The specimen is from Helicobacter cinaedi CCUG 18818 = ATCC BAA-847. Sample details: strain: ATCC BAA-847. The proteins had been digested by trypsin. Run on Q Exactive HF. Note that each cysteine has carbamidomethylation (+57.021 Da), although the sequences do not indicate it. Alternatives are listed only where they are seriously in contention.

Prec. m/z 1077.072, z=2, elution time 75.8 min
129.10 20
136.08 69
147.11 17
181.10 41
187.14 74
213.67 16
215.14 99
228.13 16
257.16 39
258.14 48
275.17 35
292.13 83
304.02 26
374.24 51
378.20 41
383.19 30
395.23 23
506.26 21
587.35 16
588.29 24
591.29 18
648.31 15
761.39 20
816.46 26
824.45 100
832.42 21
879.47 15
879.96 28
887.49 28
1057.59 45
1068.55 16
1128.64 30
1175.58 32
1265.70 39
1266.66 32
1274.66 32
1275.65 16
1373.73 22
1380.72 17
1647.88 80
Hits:
#1 TLYQPGLDHAGIATQNVVQK: 99%
Elemental formula: C95H153N27O30; Share of listed intensity explained: 77%; Protein's organism: Helicobacter cinaedi; Measured neutral mass: 2152.129 Da; Stretches of unproven order: T1-L2, P5-L7, G11-I12, T14-Q15, N16-V17
Fragment matches:
  129.10 y1-H2O
  136.08 immonium Y
  147.11 y1
  187.14 a2
  215.14 b2
  228.13 internal-VQ
  257.16 y2-H2O
  258.14 y2-NH3
  275.17 y2
  292.13 internal-YQ
  374.24 y3
  378.20 b3
  383.19 internal-PGLD
  506.26 b4
  587.35 y5
  591.29 internal-PGLDHA
  816.46 y7
  824.45 y16++
  879.47 y17-H2O++
  879.96 y17-NH3++
  887.49 y8
  1057.59 y10
  1068.55 parent-NH3++
  1128.64 y11
  1265.70 y12
  1380.72 y13
  1647.88 y16